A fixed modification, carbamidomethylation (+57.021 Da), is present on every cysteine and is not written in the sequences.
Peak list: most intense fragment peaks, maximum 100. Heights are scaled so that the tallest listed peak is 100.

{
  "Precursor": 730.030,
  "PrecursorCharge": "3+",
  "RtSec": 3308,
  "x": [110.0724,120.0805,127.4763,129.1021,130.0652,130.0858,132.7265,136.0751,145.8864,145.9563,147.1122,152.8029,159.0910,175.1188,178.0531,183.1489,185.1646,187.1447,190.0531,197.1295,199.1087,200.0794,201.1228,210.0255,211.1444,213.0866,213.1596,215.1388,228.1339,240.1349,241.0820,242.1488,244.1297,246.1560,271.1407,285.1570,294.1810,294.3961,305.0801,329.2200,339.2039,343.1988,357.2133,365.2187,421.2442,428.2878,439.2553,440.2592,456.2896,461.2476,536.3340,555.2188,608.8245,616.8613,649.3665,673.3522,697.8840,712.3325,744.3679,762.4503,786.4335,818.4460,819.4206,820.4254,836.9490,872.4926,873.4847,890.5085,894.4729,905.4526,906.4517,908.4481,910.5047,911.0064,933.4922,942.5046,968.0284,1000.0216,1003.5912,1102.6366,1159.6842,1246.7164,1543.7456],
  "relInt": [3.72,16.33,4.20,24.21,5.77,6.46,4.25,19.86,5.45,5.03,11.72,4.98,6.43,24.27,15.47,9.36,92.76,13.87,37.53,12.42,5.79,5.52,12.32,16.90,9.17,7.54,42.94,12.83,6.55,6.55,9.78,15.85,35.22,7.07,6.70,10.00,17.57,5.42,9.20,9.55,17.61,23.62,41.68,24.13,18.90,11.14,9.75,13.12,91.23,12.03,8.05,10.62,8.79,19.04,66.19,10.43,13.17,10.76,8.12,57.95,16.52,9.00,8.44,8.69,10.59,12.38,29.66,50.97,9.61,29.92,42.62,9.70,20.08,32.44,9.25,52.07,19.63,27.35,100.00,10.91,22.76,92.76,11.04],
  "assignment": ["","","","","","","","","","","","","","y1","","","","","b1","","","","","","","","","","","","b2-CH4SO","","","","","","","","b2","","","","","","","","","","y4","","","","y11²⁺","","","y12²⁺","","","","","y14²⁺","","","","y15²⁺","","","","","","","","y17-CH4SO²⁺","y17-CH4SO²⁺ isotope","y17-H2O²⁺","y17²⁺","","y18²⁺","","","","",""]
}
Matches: {"[Acetyl]-M[Oxidation]DPNTIIEALRGTM[Oxidation]DPALR": "90%"}
Mods: acetylation on the N-terminus, oxidation on M1 and oxidation on M14; Molecular formula: C91H154N26O32S2; Calculated mass: 2187.0664 Da; Explained intensity: 21%; Bond coverage: 8 of 18; Species: Mus musculus; Residues the ladder does not order: P3-N4, A9-D15, P16-L18
Looks chimeric with: VISGVLQLGNIAFK (2+), giving 147.1122 y1, 213.1596 b2, 294.1810 y2, 357.2133 b4, 365.2187 y3, 649.3665 y6, 762.4503 y7, 890.5085 y8, 1003.5912 y9, 1159.6842 y11, 1246.7164 y12

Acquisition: Species: Mus musculus. The sample: material: keratinocytes; genotype: Cre-inducible TurboID-MAP3K1 transgenic. Proteins were subjected to digestion with trypsin. Recorded with HCD fragmentation (instrument: Orbitrap Eclipse).